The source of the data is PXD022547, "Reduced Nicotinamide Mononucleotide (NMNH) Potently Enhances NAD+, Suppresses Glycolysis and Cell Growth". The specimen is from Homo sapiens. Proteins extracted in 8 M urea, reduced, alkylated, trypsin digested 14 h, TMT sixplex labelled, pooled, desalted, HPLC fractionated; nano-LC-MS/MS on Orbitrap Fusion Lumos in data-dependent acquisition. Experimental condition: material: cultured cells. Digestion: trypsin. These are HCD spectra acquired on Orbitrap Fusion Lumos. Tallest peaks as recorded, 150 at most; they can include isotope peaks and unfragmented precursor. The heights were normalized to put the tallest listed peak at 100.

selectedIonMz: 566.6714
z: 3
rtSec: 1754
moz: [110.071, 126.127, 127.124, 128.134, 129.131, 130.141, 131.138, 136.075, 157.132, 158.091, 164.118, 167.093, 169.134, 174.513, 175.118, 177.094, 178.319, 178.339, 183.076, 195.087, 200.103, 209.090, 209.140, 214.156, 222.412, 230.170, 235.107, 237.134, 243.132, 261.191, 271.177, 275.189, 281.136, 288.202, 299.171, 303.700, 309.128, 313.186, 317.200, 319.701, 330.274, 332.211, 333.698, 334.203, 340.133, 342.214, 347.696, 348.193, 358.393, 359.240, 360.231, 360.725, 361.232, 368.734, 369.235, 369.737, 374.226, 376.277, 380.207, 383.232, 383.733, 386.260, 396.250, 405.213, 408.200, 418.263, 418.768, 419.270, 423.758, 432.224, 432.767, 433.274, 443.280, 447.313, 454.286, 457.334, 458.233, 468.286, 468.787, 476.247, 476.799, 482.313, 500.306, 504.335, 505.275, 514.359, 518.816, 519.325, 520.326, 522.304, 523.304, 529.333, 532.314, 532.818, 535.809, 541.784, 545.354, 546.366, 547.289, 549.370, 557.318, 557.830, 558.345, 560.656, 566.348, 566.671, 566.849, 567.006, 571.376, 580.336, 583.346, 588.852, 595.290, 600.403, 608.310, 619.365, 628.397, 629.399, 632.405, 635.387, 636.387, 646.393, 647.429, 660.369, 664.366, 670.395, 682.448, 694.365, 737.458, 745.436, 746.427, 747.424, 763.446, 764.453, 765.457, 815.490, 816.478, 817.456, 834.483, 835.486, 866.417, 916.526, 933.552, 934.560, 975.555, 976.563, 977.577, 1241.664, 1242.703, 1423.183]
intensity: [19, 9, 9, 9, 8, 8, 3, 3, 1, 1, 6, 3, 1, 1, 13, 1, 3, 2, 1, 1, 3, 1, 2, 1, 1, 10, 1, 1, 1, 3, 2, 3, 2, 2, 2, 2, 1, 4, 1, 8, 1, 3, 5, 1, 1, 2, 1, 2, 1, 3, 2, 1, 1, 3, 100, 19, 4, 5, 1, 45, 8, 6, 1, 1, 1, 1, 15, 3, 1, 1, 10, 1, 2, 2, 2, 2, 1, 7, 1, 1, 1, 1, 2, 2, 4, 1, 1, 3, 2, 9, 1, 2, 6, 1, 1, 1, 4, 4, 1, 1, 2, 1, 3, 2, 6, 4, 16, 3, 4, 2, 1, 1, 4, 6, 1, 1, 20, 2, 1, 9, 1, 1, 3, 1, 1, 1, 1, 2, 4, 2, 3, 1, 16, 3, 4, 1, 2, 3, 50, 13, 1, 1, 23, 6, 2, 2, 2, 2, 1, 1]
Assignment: VK[TMT6plex]GGGHVAQIYAIR (prob. 99%)
Modifications: a TMT 6/10/11-plex tag on K2; Explained intensity: 57%; Bond coverage: 12 of 13; From protein: Small ribosomal subunit protein uS9 (RPS16, P62249); Residues: 72-85; Taxon: Homo sapiens; Residues the ladder does not order: V1-K2
Assigned peaks:
175.118 → y1
288.202 → y2
359.240 → y3
522.304 → y4
635.387 → y5
763.446 → y6
834.483 → y7
933.552 → y8
535.809 → y9++
1241.664 → y12
457.334 → b2
514.359 → b3
571.376 → b4
628.397 → b5
765.457 → b6
383.232 → b6++
432.767 → b7++
468.286 → b8++
532.314 → b9++
588.852 → b10++
158.091 → y1-NH3
271.177 → y2-NH3
342.214 → y3-NH3
505.275 → y4-NH3
746.427 → y6-NH3
817.456 → y7-NH3
916.526 → y8-NH3
374.226 → b6-H2O++
423.758 → b7-H2O++
600.403 → a5
737.458 → a6
566.671 → precursor+++
167.093 → GH-CO internal
195.087 → GH internal
200.103 → AQ internal
209.140 → HV-CO internal
235.107 → YA internal
237.134 → HV internal
299.171 → VAQ internal
309.128 → GGGH internal
313.186 → AQI internal
348.193 → IYA internal
405.213 → QIY internal
476.247 → AQIY internal
529.333 → K[TMT6plex]GGG internal
110.071 → H immonium
136.075 → Y immonium
230.170 → whole tag
126.127 → reporter
127.124 → reporter
128.134 → reporter
129.131 → reporter
130.141 → reporter
131.138 → reporter
383.733 → b6++ isotope
468.787 → b8++ isotope
523.304 → y4 isotope
532.818 → b9++ isotope
567.006 → precursor+++ isotope
629.399 → b5 isotope
636.387 → y5 isotope
747.424 → y6-NH3 isotope
764.453 → y6 isotope
835.486 → y7 isotope
934.560 → y8 isotope